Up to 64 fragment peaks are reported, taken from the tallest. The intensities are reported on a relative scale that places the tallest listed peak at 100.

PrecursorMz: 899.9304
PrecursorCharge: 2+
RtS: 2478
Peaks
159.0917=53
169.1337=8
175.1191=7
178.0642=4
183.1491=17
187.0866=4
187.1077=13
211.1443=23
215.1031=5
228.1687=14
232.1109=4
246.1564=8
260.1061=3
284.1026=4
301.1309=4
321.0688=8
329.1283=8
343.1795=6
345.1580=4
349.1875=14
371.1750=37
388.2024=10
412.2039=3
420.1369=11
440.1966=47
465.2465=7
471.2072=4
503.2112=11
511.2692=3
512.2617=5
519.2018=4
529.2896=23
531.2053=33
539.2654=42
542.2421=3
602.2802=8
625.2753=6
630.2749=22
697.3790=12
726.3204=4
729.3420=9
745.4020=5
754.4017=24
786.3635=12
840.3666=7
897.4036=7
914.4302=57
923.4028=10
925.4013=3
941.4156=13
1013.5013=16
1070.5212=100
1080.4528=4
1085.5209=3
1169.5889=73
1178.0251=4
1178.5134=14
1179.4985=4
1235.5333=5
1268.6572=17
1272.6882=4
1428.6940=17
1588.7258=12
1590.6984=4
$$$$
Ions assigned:
mz,ion
175.1191,y1+
246.1564,y2+
529.2896,y4+
697.3790,y6+
754.4017,y7+
914.4302,y8+
1013.5013,y9+
1070.5212,y10+
1169.5889,y11+
1268.6572,y12+
1428.6940,y13+
1588.7258,y14+
211.1443,b2+
371.1750,b3+
531.2053,b4+
630.2749,b5+
729.3420,b6+
786.3635,b7+
512.2617,y4-NH3+
897.4036,y8-NH3+
183.1491,a2+
343.1795,a3+
503.2112,a4+
602.2802,a5+
232.1109,int(C[Carbamidomethyl]V-CO)
260.1061,int(C[Carbamidomethyl]V)
321.0688,int(C[Carbamidomethyl]C[Carbamidomethyl])
420.1369,int(C[Carbamidomethyl]C[Carbamidomethyl]V)
159.0917,imm(W)
Best hit: [Delta:H(2)C(2)]-LAC[Carbamidomethyl]C[Carbamidomethyl]VVGVC[Carbamidomethyl]GPAPWAR (90%)
Modifications: an acetaldehyde adduct on the N-terminus, carbamidomethylation on C3, carbamidomethylation on C4 and carbamidomethylation on C9; Theoretical neutral mass: 1797.8477 Da; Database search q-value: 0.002; Protein: Superoxide dismutase [Cu-Zn] (SOD3, A0A9L0SUY6); Residues: 261-276; Observed mass: 1797.846 Da; Order taken from the database: L1-A2, P11-A12, P13-W14

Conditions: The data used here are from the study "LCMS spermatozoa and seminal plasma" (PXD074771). The origin of the sample is Equus caballus. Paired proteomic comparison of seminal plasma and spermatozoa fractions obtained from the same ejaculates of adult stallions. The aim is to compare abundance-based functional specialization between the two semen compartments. Sample conditions: material: seminal plasma. Protease for the digest: trypsin. MS/MS on Q Exactive HF, fragmentation by HCD.